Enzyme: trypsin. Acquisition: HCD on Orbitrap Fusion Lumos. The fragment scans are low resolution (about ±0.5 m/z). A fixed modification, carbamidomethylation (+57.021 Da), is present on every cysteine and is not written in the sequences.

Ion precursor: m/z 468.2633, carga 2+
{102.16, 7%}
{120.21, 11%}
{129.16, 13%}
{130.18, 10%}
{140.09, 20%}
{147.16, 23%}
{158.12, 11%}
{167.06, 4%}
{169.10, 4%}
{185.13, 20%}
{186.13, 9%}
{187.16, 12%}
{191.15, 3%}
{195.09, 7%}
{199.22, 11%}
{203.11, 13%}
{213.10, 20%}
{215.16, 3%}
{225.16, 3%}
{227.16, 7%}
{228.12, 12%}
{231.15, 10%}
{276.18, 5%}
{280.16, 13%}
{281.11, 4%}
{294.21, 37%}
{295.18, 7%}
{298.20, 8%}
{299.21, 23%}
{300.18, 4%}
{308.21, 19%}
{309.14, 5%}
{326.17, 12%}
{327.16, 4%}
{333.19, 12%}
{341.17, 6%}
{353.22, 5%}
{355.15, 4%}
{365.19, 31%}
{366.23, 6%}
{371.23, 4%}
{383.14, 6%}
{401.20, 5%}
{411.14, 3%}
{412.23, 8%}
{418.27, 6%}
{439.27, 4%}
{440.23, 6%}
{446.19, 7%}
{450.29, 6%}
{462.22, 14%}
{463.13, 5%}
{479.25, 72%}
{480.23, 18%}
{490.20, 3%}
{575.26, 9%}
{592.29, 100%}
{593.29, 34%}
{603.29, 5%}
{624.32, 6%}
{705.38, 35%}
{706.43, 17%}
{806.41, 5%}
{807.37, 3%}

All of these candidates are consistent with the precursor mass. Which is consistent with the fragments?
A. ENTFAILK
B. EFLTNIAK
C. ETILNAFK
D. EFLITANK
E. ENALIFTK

ETILNAFK, choice C. b and y ions matched in the spectrum: 2 for A, 2 for B, 9 for C, 2 for D and 2 for E.

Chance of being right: 99%
Peak identities:
- 102.16: a1
- 120.21: immonium F
- 129.16: y1-H2O
- 147.16: y1
- 203.11: a2
- 213.10: b2-H2O
- 231.15: b2
- 276.18: y2-H2O
- 294.21: y2
- 326.17: b3-H2O
- 353.22: y6^2
- 365.19: y3
- 366.23: y3+i
- 439.27: b4-H2O
- 462.22: y4-NH3
- 463.13: y4-NH3+i
- 479.25: y4
- 480.23: y4+i
- 575.26: y5-NH3
- 592.29: y5
- 593.29: y5+i
- 624.32: b6-H2O
- 705.38: y6
- 706.43: y6+i
- 806.41: y7
- 807.37: y7+i